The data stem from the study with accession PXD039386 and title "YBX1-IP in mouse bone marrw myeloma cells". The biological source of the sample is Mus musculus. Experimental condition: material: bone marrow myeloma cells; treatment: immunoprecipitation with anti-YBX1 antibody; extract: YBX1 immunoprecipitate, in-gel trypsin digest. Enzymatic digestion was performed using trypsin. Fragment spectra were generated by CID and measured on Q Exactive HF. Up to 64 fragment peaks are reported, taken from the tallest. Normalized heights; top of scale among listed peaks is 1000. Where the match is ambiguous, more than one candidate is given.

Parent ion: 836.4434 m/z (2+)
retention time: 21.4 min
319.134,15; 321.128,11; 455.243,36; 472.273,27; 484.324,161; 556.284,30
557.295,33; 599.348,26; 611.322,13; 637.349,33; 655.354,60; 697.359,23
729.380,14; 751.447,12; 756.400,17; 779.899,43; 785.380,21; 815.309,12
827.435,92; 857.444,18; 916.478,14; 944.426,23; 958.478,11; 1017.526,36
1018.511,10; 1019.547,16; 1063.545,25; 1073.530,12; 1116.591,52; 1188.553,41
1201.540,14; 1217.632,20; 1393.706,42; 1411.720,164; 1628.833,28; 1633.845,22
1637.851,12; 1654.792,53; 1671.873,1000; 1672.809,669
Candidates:
#1 IFH[+57.0215]TVTTTDDPVIR (good)
PTMs: carbamidomethylation on H3
Calculated mass: 1670.8628 Da
Bonds covered: 9 of 13
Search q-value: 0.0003
Protein match: Eukaryotic translation initiation factor 3 subunit D (Eif3d, O70194)
Protein positions: 223-236
Residues whose order the peaks leave open: T8-D9, P11-R14
Identified fragments:
y4: 484.32
y5: 599.35
y8: 916.48
y9: 1017.53
y10: 1116.59
y11: 1217.63
y12: 1411.72
y13 2+: 779.90
b3: 455.24
b4: 556.28
b5: 655.35
b6: 756.40
b7: 857.44
b9: 1073.53
b10: 1188.55
y6-NH3: 697.36
y12-H2O: 1393.71
b5-H2O: 637.35
p-H2O 2+: 827.44
p: 1671.87